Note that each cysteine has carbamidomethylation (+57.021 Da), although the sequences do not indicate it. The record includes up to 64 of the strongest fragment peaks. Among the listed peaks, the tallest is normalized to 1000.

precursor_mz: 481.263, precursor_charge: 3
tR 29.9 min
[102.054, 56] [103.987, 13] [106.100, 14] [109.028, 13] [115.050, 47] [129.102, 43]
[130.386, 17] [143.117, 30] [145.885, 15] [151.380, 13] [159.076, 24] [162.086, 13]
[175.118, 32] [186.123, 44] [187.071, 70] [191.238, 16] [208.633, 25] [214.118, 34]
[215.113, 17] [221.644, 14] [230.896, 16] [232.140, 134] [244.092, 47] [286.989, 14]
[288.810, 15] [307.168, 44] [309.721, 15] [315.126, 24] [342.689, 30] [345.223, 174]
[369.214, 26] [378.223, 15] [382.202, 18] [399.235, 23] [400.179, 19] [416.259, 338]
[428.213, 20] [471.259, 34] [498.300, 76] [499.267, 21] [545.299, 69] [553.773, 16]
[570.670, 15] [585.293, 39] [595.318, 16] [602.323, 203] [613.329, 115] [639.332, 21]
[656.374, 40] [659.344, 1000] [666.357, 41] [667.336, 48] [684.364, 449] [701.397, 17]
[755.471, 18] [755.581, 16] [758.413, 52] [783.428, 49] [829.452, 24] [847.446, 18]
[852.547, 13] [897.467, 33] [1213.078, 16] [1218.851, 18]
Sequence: GKVNVDAVGGEALGR - confident
Modified residues: none
Elemental formula: C60H104N20O21
Bonds covered: 12 of 14
Measured neutral mass: 1440.767 Da
Fragment assignments: 175.118 (y1); 232.140 (y2); 345.223 (y3); 416.259 (y4); 208.633 (y4^2); 545.299 (y5); 602.323 (y6); 659.344 (y7); 758.413 (y8); 829.452 (y9); 186.123 (b2); 399.235 (b4); 498.300 (b5); 613.329 (b6); 307.168 (b6^2); 684.364 (b7); 342.689 (b7^2); 783.428 (b8); 897.467 (b10); 215.113 (y2-NH3); 585.293 (y6-NH3); 382.202 (b4-NH3); 595.318 (b6-H2O); 666.357 (b7-H2O); 667.336 (b7-NH3); 656.374 (a7); 115.050 (internal GG); 159.076 (internal DA-CO); 187.071 (internal DA); 214.118 (internal VN); 244.092 (internal GGE); 400.179 (internal NVDA); 428.213 (internal VNVD); 102.054 (imm(E))

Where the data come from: Sample from Homo sapiens. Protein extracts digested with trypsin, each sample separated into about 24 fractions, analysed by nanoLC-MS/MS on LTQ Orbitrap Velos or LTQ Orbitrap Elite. Note that fragmentation was by HCD.